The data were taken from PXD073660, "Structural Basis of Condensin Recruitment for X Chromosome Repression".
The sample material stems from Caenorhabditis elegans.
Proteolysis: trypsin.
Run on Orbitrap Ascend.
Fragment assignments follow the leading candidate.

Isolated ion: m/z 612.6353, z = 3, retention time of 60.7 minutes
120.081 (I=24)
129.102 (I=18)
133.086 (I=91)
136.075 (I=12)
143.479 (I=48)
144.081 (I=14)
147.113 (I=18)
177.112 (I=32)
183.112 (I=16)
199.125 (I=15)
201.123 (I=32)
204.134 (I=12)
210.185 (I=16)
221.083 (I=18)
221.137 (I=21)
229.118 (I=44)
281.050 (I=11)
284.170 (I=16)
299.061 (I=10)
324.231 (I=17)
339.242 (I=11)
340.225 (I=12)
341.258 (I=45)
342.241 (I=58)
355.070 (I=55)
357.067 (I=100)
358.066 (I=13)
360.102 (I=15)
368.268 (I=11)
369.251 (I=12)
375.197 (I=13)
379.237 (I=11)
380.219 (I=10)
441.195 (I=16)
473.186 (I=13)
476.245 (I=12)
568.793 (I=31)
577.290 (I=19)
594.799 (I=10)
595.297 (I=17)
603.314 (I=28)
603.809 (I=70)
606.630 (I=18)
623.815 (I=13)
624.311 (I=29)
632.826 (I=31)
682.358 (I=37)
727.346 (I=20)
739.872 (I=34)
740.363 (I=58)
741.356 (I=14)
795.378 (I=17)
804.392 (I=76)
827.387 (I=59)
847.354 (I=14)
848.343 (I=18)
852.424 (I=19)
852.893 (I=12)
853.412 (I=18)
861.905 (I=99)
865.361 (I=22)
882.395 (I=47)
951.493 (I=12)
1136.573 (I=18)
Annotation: y1 (147.11), y2 (284.17), y7 (852.42), y8 (951.49), y8++ (476.25), y10 (1136.57), y10++ (568.79), y11++ (632.83), y12++ (682.36), y13++ (739.87), y14++ (804.39), y15++ (861.91), b2 (229.12), b4 (473.19), y1-H2O (129.10), y11-H2O++ (623.82), y11-NH3++ (624.31), y14-H2O++ (795.38), y15-H2O++ (852.89), a2 (201.12), p-H2O+++ (606.63), DED internal (360.10)
Potential peptides:
- LDEDVQGQVSESHKHK (99%)
Molecular formula: C76H122N24O29
Calculated monoisotopic mass: 1834.8810 Da
Measured neutral mass: 1834.884 Da
Specificity: one end was not made by the enzyme
Residues whose order the peaks leave open: G7-Q8, S10-K14